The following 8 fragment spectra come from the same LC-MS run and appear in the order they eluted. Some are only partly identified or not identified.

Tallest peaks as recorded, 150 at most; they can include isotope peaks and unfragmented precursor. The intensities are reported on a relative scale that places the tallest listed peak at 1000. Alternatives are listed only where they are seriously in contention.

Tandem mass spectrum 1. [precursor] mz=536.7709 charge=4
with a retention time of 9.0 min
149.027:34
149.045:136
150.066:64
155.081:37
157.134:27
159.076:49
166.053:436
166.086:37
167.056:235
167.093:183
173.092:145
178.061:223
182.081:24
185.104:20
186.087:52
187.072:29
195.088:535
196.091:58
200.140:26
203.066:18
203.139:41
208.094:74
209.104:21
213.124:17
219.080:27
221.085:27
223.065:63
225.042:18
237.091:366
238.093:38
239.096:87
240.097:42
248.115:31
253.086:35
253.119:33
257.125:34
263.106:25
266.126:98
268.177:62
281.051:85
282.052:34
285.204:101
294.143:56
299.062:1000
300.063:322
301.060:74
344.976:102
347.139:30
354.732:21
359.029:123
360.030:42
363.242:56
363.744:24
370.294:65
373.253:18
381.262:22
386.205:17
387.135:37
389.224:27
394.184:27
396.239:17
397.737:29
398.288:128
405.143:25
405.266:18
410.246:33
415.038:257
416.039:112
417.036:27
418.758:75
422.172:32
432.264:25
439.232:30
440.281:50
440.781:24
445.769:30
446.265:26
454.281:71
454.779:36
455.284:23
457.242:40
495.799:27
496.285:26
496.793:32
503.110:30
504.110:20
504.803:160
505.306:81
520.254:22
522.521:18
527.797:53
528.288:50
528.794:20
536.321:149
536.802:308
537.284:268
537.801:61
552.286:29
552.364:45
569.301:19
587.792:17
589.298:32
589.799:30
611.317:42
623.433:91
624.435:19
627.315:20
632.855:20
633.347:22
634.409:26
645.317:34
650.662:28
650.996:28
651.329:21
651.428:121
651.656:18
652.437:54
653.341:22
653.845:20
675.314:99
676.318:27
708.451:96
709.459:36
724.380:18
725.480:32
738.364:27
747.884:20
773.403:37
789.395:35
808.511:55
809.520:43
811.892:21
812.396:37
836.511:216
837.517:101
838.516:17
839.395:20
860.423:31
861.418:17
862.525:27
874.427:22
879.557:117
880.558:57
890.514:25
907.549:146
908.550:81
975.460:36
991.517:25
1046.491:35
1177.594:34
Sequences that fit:
  GHAGAKEGMKGEGSARSKSDAL - 0.90
Annotated peaks:
167.09: a_2
195.09: b_2
196.09: b_2 13C
203.14: y_2
248.12: b_3-H2O
266.13: b_3
394.18: b_5
589.30: y_12^2+
589.80: y_12^2+ 13C
650.66: y_20^3+
651.00: y_20^3+ 13C
651.33: y_20^3+ 13C2
653.34: y_13^2+
653.85: y_13^2+ 13C
738.36: y_15-H2O^2+
811.89: y_16^2+
812.40: y_16^2+ 13C
839.40: b_9
991.52: y_10
1177.59: y_12

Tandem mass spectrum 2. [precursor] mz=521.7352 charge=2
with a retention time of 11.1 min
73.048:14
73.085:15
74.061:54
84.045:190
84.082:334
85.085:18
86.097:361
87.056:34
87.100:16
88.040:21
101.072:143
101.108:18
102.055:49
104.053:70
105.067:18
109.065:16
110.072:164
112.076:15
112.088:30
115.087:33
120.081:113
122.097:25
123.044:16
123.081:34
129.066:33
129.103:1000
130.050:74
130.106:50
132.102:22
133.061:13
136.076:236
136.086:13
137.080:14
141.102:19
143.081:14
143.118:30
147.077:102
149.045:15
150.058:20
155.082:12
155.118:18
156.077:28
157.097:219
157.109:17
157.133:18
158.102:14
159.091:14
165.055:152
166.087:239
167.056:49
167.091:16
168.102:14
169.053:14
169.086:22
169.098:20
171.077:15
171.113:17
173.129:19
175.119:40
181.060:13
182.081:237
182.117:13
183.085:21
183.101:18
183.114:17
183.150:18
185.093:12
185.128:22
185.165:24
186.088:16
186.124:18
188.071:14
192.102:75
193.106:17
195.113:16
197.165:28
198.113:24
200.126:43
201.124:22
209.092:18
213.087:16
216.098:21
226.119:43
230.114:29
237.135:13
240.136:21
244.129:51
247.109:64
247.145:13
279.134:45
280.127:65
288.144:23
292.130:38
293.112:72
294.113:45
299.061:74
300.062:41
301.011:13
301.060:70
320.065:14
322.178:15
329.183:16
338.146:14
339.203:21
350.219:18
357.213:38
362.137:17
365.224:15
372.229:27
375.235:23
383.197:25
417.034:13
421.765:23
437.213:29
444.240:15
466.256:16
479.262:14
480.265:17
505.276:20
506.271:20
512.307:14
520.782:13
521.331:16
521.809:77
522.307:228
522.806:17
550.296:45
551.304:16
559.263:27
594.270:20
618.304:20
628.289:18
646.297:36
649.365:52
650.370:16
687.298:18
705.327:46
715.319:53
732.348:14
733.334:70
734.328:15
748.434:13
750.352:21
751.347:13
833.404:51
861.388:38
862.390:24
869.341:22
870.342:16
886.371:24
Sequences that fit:
  GVMRDSSQY - 0.90
Annotated peaks:
84.05: immonium Q-NH3
88.04: immonium D
101.07: immonium Q
104.05: immonium M
112.09: immonium R-NH3
129.10: a_2
130.11: a_2 13C
136.08: immonium Y
137.08: immonium Y 13C
157.10: b_2
158.10: b_2 13C
182.08: y_1
183.09: y_1 13C
292.13: y_2-H2O
293.11: y_2-NH3
444.24: b_4
559.26: b_5
618.30: a_6
628.29: b_6-H2O
646.30: b_6
715.32: b_7-H2O
733.33: b_7
861.39: b_8
862.39: b_8 13C
869.34: y_7-NH3
870.34: y_7-NH3 13C
886.37: y_7

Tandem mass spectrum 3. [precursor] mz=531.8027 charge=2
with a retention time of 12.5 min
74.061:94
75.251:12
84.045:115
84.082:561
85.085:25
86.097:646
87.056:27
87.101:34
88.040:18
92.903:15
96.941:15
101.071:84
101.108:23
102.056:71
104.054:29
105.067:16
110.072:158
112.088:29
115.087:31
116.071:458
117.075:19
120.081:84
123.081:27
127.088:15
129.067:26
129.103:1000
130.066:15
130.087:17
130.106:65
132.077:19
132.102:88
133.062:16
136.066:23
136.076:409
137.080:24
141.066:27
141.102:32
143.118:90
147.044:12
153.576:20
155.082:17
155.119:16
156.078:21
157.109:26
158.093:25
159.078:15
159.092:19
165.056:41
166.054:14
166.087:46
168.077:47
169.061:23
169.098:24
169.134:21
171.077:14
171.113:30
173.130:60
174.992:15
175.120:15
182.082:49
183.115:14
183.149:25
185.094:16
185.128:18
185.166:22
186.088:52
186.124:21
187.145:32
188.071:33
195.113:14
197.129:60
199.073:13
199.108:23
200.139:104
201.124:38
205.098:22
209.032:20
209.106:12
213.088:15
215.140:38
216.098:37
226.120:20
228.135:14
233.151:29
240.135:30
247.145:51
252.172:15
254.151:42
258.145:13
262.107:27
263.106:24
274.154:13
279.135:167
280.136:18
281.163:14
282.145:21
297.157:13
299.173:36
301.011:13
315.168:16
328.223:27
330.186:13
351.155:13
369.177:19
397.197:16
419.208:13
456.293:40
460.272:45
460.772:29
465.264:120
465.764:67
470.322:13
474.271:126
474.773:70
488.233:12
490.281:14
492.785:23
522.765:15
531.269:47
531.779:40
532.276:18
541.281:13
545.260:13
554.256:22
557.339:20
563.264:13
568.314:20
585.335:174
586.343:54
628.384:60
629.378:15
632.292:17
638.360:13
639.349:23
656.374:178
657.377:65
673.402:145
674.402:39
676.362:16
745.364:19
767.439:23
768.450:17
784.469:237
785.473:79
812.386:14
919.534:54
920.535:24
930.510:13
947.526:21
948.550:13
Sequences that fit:
  RSVIEAKYP - 0.85
  other - 0.15
Annotated peaks:
84.05: immonium E-H2O
84.08: immonium K-NH3
85.09: immonium K-NH3 13C
86.10: immonium L/I
87.10: immonium L/I 13C
101.11: immonium K
102.06: immonium E
112.09: immonium R-NH3
116.07: y_1
117.08: y_1 13C
136.08: immonium Y
137.08: immonium Y 13C
279.14: y_2
280.14: y_2 13C
456.29: b_4
465.26: b_8-H2O^2+
465.76: b_8-H2O^2+ 13C
474.27: b_8^2+
474.77: b_8^2+ 13C
557.34: a_5
568.31: b_5-NH3
585.34: b_5
586.34: b_5 13C
638.36: b_6-H2O
639.35: b_6-NH3
656.37: b_6
657.38: b_6 13C
767.44: b_7-NH3
784.47: b_7
785.47: b_7 13C
919.53: a_8
920.54: a_8 13C
930.51: b_8-NH3
947.53: b_8

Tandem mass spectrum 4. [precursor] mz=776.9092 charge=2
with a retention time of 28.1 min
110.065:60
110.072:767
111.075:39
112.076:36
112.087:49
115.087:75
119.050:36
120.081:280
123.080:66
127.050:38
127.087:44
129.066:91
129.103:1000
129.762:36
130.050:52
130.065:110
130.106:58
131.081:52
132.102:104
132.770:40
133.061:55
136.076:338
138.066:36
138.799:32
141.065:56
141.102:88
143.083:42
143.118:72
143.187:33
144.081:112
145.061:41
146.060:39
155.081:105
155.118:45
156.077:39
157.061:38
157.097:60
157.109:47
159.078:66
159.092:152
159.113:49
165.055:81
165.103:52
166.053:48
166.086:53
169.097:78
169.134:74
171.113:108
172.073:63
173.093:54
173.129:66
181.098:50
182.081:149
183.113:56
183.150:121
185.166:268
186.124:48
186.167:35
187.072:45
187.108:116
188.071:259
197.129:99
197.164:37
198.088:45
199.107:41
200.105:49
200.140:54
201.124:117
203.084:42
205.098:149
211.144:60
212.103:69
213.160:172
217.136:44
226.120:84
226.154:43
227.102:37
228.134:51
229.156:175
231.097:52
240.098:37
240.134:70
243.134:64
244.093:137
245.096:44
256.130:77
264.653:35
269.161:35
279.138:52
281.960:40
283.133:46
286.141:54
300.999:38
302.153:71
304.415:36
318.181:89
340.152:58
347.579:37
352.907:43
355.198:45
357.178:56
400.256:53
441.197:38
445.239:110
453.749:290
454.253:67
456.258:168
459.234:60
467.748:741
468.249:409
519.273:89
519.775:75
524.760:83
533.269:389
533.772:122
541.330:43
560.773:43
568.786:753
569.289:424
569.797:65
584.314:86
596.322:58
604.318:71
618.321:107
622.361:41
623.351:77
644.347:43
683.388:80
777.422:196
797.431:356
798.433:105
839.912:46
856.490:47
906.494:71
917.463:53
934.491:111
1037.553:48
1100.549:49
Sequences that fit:
  RIADQVNHMAVLW - 0.99
Annotated peaks:
110.07: immonium H
111.08: immonium H 13C
112.09: immonium R-NH3
159.09: immonium W
205.10: y_1
302.15: internal-MAV
318.18: y_2
456.26: b_4
459.23: b_8-NH3^2+
467.75: b_8^2+
468.25: b_8^2+ 13C
524.76: b_9-NH3^2+
533.27: b_9^2+
533.77: b_9^2+ 13C
568.79: b_10^2+
569.29: b_10^2+ 13C
584.31: b_5
618.32: b_11^2+
683.39: b_6
797.43: b_7
798.43: b_7 13C
906.49: a_8
917.46: b_8-NH3
934.49: b_8

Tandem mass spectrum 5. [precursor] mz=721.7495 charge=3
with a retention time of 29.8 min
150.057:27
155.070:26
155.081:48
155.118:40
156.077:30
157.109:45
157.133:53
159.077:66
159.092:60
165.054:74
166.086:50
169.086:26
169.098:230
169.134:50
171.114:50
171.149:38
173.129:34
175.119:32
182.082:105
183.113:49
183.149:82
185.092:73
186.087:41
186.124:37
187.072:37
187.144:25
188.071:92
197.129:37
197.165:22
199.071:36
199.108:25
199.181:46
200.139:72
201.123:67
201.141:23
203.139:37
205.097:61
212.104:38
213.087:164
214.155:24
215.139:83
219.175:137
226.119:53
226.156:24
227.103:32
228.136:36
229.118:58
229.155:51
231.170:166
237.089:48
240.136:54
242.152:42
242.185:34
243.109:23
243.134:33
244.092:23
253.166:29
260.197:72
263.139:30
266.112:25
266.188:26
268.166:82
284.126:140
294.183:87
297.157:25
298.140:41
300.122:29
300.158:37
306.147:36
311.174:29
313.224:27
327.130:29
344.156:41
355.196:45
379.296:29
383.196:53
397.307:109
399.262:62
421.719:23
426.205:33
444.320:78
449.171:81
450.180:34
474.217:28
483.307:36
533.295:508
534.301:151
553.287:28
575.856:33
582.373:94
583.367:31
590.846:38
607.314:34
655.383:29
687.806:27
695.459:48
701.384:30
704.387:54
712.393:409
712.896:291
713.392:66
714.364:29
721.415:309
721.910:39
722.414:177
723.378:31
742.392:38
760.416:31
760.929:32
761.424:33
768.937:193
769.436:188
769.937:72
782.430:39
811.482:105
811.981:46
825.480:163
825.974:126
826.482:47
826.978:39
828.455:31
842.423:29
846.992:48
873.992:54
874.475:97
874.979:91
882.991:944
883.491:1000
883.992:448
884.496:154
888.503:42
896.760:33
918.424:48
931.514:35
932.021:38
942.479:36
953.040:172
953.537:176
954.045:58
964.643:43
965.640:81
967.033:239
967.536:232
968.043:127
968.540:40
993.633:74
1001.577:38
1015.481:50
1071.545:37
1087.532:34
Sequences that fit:
  RNVIVIGASNRQDLIDPAVL - 0.98
Annotated peaks:
231.17: y_2
242.15: b_4^2+
268.17: internal-PAV
284.13: internal-DPA
399.26: y_4
483.31: b_4
582.37: b_5
590.85: b_11^2+
695.46: b_6
712.39: b_13^2+
712.90: b_13^2+ 13C
713.39: b_13^2+ 13C2
760.42: b_14-NH3^2+
768.94: b_14^2+
769.44: b_14^2+ 13C
769.94: b_14^2+ 13C2
782.43: y_15-H2O^2+
825.48: b_15^2+
873.99: b_16-H2O^2+
874.48: b_16-NH3^2+
874.98: b_16-NH3^2+ 13C
882.99: b_16^2+
883.49: b_16^2+ 13C
883.99: b_16^2+ 13C2
884.50: b_16^2+ 13C3
888.50: y_17-H2O^2+
931.51: b_17^2+
932.02: b_17^2+ 13C
967.03: b_18^2+
967.54: b_18^2+ 13C
968.04: b_18^2+ 13C2
968.54: b_18^2+ 13C3

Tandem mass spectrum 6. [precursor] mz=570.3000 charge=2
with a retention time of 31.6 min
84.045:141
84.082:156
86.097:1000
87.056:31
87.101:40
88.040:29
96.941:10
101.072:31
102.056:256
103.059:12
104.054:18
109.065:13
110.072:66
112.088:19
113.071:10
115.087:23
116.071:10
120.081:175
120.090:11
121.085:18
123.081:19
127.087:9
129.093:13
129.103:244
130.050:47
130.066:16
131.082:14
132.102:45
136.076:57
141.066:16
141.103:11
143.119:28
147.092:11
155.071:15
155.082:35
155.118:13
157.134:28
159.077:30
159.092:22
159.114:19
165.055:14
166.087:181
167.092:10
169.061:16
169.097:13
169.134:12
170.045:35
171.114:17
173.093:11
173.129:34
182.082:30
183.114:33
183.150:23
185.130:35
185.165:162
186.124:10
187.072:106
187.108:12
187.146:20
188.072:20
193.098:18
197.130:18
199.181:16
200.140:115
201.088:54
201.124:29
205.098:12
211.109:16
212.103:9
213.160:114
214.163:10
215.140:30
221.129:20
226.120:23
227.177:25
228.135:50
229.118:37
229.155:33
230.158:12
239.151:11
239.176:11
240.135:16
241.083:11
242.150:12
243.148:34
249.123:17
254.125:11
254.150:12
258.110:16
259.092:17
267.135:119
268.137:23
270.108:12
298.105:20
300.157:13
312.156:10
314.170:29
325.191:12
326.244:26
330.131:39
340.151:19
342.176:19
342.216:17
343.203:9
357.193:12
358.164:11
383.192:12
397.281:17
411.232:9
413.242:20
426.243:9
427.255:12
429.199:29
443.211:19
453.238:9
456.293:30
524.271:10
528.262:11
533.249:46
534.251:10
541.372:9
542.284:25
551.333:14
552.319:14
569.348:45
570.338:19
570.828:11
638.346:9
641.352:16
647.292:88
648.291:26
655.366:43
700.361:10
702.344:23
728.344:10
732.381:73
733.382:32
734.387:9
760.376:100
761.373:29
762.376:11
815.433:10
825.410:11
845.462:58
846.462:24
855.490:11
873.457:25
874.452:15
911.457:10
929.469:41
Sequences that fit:
  NRFDNLITF - 0.55
  other - 0.45
Annotated peaks:
86.10: immonium L/I
87.06: a_1
87.10: immonium L/I 13C
88.04: immonium D
112.09: immonium R-NH3
120.08: immonium F
121.09: immonium F 13C
166.09: y_1
167.09: y_1 13C
249.12: y_2-H2O
254.13: b_2-NH3
267.14: y_2
268.14: y_2 13C
533.25: b_4
534.25: b_4 13C
647.29: b_5
648.29: b_5 13C
732.38: a_6
733.38: a_6 13C
734.39: a_6 13C2
760.38: b_6
761.37: b_6 13C
762.38: b_6 13C2
845.46: a_7
846.46: a_7 13C
873.46: b_7

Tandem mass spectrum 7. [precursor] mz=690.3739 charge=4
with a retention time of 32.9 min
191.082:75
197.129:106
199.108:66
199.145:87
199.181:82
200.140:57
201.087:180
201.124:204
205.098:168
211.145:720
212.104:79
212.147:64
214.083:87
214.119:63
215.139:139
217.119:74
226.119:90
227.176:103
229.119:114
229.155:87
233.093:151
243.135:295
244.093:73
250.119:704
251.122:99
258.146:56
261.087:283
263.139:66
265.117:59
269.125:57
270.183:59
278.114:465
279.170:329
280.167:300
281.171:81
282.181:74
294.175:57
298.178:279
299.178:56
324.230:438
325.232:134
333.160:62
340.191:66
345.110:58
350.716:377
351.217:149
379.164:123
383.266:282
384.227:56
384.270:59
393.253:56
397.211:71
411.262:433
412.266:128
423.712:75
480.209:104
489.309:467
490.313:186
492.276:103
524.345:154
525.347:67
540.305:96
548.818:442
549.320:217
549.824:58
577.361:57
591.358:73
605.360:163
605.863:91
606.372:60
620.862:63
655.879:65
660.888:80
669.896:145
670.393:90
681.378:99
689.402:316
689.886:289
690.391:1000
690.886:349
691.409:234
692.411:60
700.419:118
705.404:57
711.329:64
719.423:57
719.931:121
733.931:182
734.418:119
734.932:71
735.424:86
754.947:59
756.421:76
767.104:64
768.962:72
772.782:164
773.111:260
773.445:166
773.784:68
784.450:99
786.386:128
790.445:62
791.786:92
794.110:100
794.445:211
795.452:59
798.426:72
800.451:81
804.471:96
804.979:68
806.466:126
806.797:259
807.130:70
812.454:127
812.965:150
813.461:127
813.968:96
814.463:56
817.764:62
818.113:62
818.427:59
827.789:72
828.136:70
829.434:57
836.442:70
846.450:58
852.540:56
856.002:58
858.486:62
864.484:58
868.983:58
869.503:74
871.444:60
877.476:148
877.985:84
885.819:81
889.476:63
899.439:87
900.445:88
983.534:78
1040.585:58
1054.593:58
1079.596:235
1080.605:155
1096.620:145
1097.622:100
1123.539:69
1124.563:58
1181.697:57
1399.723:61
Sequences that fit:
  NYTPM(+15.99)RLLEGTSGIIPAIDQAGRRL - 0.90
Annotated peaks:
250.12: a_2
251.12: a_2 13C
258.15: internal-SGI
261.09: b_2-NH3
278.11: b_2
282.18: internal-IPA
324.23: internal-IIP
325.23: internal-IIP 13C
350.72: y_6^2+
351.22: y_6^2+ 13C
379.16: b_3
397.21: internal-PAID
540.31: y_10-NH3^2+
548.82: y_10^2+
549.32: y_10^2+ 13C
549.82: y_10^2+ 13C2
605.36: y_11^2+
605.86: y_11^2+ 13C
700.42: y_6
733.93: y_14^2+
784.45: y_15^2+
794.11: y_22^3+
794.45: y_22^3+ 13C
798.43: y_7-NH3
812.97: y_16^2+
813.46: y_16^2+ 13C
813.97: y_16^2+ 13C2
814.46: y_16^2+ 13C3
827.79: y_23^3+
868.98: y_17-NH3^2+
871.44: b_16-H2O^2+
877.48: y_17^2+
877.99: y_17^2+ 13C
1079.60: y_10-NH3
1080.61: y_10-NH3 13C
1096.62: y_10
1097.62: y_10 13C

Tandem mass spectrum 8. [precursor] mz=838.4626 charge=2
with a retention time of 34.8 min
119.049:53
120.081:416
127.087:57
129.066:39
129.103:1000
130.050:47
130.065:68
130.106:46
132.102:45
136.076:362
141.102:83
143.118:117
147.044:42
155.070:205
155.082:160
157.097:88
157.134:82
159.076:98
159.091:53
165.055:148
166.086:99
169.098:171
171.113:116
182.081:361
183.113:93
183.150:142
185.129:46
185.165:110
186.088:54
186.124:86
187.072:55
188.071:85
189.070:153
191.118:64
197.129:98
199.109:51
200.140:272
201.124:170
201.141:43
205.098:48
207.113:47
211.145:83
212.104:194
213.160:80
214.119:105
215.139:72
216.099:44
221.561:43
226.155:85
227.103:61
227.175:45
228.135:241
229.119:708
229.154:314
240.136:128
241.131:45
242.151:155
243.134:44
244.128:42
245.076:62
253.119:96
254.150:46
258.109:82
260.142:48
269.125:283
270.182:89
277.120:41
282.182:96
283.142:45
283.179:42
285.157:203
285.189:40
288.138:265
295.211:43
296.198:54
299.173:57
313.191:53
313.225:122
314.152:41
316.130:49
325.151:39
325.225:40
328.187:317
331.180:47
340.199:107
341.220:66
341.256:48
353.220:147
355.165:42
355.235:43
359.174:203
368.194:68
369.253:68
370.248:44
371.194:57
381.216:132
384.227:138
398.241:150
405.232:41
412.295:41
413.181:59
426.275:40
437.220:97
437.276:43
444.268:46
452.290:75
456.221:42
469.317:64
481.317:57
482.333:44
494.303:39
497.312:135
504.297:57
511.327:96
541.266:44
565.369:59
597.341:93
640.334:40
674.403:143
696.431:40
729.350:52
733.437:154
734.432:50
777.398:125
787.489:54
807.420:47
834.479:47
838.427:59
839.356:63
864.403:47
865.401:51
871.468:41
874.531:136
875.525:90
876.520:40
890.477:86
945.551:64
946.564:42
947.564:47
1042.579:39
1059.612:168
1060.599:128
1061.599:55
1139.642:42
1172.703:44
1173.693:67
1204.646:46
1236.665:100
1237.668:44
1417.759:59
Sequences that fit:
  MGVAIQEITPALAKSF - 0.90
Annotated peaks:
120.08: immonium F
166.09: y_1
189.07: b_2
253.12: y_2
260.14: a_3
288.14: b_3
331.18: a_4
359.17: b_4
381.22: y_3
729.35: b_7
733.44: y_7
834.48: y_8
947.56: y_9
1204.65: y_11

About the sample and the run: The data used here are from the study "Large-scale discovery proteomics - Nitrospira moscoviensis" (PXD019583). This sample is of Nitrospira moscoviensis origin. Deep discovery proteomics of the nitrite-oxidizing bacterium Nitrospira moscoviensis grown on nitrite in a membrane bioreactor, to confirm expression of a genome-scale metabolic model. A soluble/whole-cell protein digest was split into 8 high pH reversed-phase fractions, and a membrane protein fraction was digested with five protease schemes; each was injected in duplicate. Sample details: strain: M-1; genome: NZ_CP011801.1; material: cells; medium: NOB mineral salts medium with nitrite; setting: membrane bioreactor, steady state; extract: membrane protein fraction (DDM solubilised). The peptides come from proteins digested with chymotrypsin. The spectra were recorded on Q Exactive.